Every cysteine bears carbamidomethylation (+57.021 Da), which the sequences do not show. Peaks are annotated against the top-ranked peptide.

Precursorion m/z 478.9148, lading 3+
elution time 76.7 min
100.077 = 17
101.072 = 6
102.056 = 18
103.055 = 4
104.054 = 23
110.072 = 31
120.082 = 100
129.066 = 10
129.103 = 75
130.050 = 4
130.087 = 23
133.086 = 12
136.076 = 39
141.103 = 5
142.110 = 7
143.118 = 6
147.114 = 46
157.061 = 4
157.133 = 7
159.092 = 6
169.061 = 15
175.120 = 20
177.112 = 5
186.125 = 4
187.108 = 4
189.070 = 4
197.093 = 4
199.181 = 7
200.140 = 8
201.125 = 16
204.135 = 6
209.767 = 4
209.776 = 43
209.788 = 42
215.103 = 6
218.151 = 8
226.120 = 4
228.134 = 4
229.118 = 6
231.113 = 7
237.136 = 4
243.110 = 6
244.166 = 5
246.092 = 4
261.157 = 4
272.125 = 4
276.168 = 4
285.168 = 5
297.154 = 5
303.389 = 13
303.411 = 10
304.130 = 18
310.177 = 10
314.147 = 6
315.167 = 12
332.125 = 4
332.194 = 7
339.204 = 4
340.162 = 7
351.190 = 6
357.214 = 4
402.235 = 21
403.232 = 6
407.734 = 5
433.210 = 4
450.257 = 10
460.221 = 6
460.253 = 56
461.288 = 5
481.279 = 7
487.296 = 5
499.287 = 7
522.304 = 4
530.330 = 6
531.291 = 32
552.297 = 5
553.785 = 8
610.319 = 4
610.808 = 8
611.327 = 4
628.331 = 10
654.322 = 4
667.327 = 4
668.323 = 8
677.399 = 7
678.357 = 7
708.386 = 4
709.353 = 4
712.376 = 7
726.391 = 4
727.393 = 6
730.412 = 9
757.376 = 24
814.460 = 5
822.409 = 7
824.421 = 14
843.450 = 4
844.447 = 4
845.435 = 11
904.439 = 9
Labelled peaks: y1 147.114, y2 218.151, y3 332.194, y4 403.232, y5 460.253, y6 531.291, y7 678.357, b3 272.125, b5 499.287, b6 628.331, b7 757.376, b8 904.439, y1-H2O 129.103, y1-NH3 130.087, y2-H2O 200.140, y2-NH3 201.125, y3-NH3 315.167, b5-H2O 481.279, b6-H2O 610.319, int. GAN 243.110, int. AGAN 314.147, int. KVE-H2O 339.204, int. KVE 357.214, imm E 102.056, imm F 120.082
Leading candidate: N[+0.9840]GVKVEEFAGANAK (0.98)
PTMs: deamidation on N1; Chemical formula: C62H99N17O22; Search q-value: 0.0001; Source protein: Thioredoxin-2 (Trx2, Q9V429); Position in protein: 83-96; Order taken from the database: N1-V3, K4-V5

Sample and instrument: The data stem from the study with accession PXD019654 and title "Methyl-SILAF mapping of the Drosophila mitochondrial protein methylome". Organism of origin: Drosophila melanogaster. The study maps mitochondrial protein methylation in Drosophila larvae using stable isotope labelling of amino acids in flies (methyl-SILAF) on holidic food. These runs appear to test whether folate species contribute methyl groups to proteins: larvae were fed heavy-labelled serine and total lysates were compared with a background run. Proteins were subjected to digestion with trypsin. Fragmentation method: HCD.